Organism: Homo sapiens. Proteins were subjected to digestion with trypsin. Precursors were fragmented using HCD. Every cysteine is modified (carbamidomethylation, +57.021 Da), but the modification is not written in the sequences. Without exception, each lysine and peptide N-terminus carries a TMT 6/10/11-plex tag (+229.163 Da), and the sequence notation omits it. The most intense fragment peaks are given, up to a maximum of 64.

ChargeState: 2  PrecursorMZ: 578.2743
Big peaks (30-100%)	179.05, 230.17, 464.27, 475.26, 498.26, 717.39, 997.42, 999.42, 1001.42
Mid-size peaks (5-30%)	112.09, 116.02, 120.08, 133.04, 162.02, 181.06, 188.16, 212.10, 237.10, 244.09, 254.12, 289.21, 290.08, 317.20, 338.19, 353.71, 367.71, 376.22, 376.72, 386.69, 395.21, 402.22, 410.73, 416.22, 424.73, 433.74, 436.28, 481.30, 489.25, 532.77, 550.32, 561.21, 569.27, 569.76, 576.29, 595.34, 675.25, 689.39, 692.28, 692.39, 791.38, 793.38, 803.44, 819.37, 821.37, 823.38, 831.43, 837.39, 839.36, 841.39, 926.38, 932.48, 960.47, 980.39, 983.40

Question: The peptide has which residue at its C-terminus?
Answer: Cysteine (C)

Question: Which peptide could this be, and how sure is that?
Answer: SFNRNEC - 99%

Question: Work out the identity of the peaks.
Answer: [(112.09, "immonium R-17"), (120.08, "immonium F"), (133.04, "immonium C(cam)"), (179.05, "y(1)"), (230.17, "tag ion"), (289.21, "a(1)"), (290.08, "y(2)-18"), (317.20, "b(1)"), (367.71, "b(4)^2"), (416.22, "b(5)-17^2"), (424.73, "b(5)^2"), (436.28, "a(2)"), (464.27, "b(2)"), (489.25, "b(6)^2"), (550.32, "a(3)"), (561.21, "y(4)-17"), (569.27, "prec-18^2"), (569.76, "prec-17^2"), (675.25, "y(5)-17"), (692.28, "y(5)"), (717.39, "b(4)-17"), (831.43, "b(5)-17"), (960.47, "b(6)-17")]